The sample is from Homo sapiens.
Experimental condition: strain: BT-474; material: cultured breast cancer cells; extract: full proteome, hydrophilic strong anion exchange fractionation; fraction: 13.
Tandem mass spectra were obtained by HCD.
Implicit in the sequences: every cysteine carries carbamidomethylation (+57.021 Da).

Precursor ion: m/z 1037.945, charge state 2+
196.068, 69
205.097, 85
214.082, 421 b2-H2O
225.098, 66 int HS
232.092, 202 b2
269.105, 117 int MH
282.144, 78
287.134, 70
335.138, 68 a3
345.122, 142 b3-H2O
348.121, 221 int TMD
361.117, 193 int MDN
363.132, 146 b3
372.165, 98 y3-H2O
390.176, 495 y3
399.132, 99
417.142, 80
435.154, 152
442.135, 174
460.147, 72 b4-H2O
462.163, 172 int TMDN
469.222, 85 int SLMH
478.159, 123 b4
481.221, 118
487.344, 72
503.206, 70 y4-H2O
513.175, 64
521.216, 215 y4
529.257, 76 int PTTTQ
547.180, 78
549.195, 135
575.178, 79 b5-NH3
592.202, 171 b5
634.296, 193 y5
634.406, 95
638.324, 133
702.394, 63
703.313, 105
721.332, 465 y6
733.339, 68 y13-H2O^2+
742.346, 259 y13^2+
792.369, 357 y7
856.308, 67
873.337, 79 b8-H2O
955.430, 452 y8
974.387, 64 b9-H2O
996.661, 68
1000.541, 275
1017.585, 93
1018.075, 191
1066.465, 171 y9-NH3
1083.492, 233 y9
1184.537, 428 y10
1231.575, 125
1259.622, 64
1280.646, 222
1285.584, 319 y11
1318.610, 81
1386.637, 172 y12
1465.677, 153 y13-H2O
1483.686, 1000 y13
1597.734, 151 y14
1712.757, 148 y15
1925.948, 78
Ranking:
  [Carbamyl]-STMDNPTTTQYASLMHSF, 0.99
Share of listed intensity explained: 73%
Bonds covered: 14 of 17
Species: Homo sapiens
Stretches of unproven order: S1-T2, H16-F18